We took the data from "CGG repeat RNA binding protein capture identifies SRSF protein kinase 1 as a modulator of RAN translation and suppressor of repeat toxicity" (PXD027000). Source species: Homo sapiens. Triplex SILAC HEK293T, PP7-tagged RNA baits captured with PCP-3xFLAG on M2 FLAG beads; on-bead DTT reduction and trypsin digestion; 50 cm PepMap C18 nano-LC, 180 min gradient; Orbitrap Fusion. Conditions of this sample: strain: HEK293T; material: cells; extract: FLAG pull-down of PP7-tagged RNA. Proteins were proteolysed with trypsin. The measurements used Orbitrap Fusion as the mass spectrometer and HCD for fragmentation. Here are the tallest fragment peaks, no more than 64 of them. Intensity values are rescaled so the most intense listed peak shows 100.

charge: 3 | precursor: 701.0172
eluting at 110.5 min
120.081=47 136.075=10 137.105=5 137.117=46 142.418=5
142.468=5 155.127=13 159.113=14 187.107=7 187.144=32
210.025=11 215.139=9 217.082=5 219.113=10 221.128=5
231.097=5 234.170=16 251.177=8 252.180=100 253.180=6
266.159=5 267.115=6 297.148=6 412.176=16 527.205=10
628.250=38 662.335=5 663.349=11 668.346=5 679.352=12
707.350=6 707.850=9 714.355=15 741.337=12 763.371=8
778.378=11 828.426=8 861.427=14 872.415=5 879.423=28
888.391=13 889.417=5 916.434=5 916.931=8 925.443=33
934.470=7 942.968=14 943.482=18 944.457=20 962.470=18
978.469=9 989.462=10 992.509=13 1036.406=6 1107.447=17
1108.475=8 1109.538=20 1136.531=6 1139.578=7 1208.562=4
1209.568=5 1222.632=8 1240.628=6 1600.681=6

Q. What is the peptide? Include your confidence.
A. K(+8)IGDEYFTFITDC(cam)K(+8)DPK(+8) - very strong

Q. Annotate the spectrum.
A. 252.180 y2, 120.081 immonium F, 137.117 y1-H2O, 925.443 b15++, 187.144 IT-CO internal, 879.423 y7, 944.457 b8-H2O, 1109.538 b9, 962.470 b8, 412.176 DC(cam)K(+8) internal, 234.170 y2-H2O, 714.355 b6, 861.427 b7, 992.509 y8, 155.127 y1, 778.378 y6, 663.349 y5, 527.205 DC(cam)K(+8)D internal, 136.075 immonium Y, 215.139 IT internal, 1222.632 b10, 916.931 b15-NH3++, 1139.578 y9, 1240.628 y10, 297.148 C(cam)K(+8) internal, 889.417 y14-NH3++, 662.335 b11++, 916.434 b15-H2O++, 217.082 TD internal